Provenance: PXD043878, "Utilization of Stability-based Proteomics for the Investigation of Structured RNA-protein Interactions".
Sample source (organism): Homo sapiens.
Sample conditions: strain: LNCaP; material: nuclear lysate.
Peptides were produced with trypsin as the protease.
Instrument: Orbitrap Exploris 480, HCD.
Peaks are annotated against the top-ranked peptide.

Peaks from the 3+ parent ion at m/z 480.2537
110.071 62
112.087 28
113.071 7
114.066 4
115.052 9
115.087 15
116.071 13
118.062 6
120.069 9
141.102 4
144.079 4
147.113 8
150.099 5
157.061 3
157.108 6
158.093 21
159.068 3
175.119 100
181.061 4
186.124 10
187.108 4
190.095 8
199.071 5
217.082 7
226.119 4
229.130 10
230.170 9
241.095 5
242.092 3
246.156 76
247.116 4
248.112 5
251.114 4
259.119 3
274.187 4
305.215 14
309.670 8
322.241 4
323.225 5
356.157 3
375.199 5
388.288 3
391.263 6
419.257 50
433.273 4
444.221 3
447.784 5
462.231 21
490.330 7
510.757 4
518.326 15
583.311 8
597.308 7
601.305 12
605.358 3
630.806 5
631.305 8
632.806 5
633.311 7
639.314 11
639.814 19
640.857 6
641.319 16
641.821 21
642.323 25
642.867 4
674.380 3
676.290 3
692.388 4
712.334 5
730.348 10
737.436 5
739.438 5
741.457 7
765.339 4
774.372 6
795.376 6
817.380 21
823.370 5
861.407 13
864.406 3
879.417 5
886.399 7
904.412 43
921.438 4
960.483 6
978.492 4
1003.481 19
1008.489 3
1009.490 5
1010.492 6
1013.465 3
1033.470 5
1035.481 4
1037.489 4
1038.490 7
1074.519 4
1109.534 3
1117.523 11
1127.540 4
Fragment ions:
- 175.119: y1+ +R
- 246.156: y2+ +A
- 375.199: y3+ +E
- 462.231: y4+ +S
- 309.670: y5++ +R
- 921.438: y8+ +SSE
- 510.757: y9++ +V
- 419.257: b1+ +[TMTpro]-N
- 518.326: b2+ +V
- 605.358: b3+ +S
- 692.388: b4+ +S
- 597.308: b8++
- 157.108: y1-H2O+
- 158.093: y1-NH3+
- 229.130: y2-NH3+
- 444.221: y4-H2O+
- 601.305: y5-NH3+
- 730.348: y6-NH3+
- 817.380: y7-NH3+
- 904.412: y8-NH3+
- 1003.481: y9-NH3+
- 674.380: b4-H2O+
- 391.263: a1+
- 490.330: a2+
- 187.108: int VS
- 199.071: int SE-H2O
- 217.082: int SE
- 112.087: immonium R-NH3
- 305.215: tag ion
Peptide call: [TMTpro]-NVSSERSEAR [near certain, 99%]
Formula: C51[13C]7H100N18[15N]2O22 | Matched intensity: 50% | Bonds covered: 9 of 9 | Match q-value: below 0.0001 | Protein match: Catenin delta-1 (CTNND1, O60716) | Protein's organism: Homo sapiens | Stretches of unproven order: none